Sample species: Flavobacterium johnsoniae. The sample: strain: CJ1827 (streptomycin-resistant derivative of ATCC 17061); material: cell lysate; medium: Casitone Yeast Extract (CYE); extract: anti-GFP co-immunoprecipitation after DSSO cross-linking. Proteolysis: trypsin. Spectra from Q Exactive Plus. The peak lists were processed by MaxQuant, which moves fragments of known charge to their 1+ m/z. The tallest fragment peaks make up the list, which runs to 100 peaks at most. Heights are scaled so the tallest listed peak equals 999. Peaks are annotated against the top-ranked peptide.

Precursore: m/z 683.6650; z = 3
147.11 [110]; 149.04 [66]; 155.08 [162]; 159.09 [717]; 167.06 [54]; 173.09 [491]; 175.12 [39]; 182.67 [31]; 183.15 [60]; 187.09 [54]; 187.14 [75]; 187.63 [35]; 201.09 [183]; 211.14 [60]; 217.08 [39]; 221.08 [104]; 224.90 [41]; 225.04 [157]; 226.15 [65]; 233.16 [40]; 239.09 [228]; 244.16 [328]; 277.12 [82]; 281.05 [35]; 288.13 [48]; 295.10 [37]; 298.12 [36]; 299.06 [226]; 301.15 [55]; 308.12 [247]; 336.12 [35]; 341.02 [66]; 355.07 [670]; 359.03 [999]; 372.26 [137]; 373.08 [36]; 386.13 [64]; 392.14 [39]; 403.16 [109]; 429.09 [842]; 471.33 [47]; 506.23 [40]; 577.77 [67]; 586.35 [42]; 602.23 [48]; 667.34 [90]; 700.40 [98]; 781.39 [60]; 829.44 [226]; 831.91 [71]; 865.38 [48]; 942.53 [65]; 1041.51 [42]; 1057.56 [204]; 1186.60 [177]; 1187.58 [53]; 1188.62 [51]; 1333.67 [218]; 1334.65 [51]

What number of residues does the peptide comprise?
17 residues.

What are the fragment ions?
147.11: y1, 159.09: imm W, 173.09: a2, 201.09: b2, 226.15: y2-H2O, 244.16: y2, 372.26: y3, 392.14: internal FED, 403.16: internal WTD, 471.33: y4, 586.35: y5, 667.34: y11++, 700.40: y6, 781.39: y13++, 829.44: y7, 831.91: y14++, 942.53: y8, 1057.56: y9, 1186.60: y10, 1333.67: y11

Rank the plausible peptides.
AEWTDLFEDIENDVKPK (99%)

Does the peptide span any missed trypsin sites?
There are none.

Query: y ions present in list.
y1, y2, y3, y4, y5, y6, y7, y8, y9, y10, y11, y13 and y14.

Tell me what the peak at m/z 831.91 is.
At m/z 831.91: y14++, corresponding to the last 14 residues (TDLFEDIENDVKPK), charge 2+.

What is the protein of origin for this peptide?
Carbohydrate-binding domain-containing protein (Fjoh_2035, A5FIA0), residues 56 to 72.